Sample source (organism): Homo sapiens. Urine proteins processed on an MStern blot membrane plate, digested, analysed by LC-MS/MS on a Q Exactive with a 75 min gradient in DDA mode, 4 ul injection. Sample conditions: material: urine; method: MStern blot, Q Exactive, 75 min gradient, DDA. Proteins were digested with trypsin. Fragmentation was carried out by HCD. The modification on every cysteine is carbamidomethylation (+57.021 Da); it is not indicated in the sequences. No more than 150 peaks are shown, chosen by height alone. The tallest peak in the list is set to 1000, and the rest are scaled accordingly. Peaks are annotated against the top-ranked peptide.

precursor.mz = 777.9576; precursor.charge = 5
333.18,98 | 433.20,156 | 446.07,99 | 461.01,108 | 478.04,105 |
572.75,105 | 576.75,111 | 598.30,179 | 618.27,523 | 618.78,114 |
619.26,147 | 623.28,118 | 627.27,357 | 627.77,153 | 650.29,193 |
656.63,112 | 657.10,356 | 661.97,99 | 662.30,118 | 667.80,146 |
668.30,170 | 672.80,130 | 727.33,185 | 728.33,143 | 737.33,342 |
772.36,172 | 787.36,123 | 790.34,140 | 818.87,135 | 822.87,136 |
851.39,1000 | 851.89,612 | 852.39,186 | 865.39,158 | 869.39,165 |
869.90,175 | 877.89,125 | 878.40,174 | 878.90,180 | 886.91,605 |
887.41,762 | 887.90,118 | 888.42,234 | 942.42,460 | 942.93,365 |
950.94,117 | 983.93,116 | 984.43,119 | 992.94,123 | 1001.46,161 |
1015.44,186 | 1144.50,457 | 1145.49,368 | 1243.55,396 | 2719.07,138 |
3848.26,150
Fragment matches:
y3	333.18
y5	598.30
y7	772.36
y8	887.41
y9	1015.44
y10	1144.50
y10(2+)	572.75
y11	1243.55
y12(2+)	672.80
y14(2+)	787.36
y15(2+)	822.87
y16(2+)	851.39
y17(2+)	886.91
y18(2+)	950.94
y19(2+)	1001.46
b6	737.33
b7	865.39
b7(2+)	433.20
b10(2+)	576.75
b11(2+)	627.27
b13(2+)	727.33
b17(2+)	878.40
b18(2+)	942.42
b19(2+)	992.94
y6-NH3	668.30
y8-H2O	869.39
y17-H2O(2+)	877.89
b11-H2O(2+)	618.27
b12-H2O(2+)	667.80
b15-H2O(2+)	790.34
b16-H2O(2+)	818.87
b19-H2O(2+)	983.93
b11-H2O(2+) iso1	618.78
b11(2+) iso1	627.77
y16(2+) iso1	851.89
y16(2+) iso2	852.39
b17(2+) iso1	878.90
b19-H2O(2+) iso1	984.43
Top candidate: EQDRAHQTGETVTGSGTQTQAGATQTVEQDSSHQTGR picked at isotope +1 (90%)
Molecular formula: C152H246N54O66
Backbone bonds with an ion: 20 of 36
Organism: Homo sapiens
Precursor neutral mass: 3884.752 Da (M+1 peak)
Order taken from the database: E1-H6, T8-E10, V12-T13, G14-T17, T24-Q25, H33-Q34, T35-R37